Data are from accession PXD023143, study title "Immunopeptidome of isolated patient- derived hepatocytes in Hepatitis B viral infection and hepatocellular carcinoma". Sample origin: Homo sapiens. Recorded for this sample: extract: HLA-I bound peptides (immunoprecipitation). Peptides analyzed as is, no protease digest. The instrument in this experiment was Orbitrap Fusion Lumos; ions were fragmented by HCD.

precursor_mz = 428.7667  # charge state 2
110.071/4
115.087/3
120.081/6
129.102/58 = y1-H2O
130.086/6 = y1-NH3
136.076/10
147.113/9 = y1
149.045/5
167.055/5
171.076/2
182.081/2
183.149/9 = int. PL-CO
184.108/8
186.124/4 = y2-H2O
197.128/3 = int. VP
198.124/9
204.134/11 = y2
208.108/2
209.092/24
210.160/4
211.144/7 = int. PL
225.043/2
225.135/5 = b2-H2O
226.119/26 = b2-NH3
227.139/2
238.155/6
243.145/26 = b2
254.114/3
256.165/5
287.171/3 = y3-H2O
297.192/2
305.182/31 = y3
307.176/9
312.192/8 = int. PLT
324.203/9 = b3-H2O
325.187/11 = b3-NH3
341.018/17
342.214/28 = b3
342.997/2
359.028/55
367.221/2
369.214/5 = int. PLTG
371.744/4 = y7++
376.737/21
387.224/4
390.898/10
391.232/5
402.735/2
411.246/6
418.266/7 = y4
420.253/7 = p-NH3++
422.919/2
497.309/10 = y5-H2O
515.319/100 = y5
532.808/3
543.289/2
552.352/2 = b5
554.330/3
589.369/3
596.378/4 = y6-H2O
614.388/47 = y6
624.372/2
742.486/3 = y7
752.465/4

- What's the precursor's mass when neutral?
  In daltons, 855.519, from (m/z − 1.00728) × 2.

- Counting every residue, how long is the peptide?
  8 residues.

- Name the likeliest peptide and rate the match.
  * NKVPLTGK [firm]

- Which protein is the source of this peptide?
  Transmembrane protein 263 (TMEM263, Q8WUH6), residues 103 to 110.

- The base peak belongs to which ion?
  The ion at m/z 515.319 is y5, corresponding to the last 5 residues (PLTGK), charge 1+.

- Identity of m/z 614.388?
  The peak at m/z 614.388 comes from y6, that is, the last 6 residues (VPLTGK), charge 1+.

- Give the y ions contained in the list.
  y1, y2, y3, y4, y5, y6 and y7.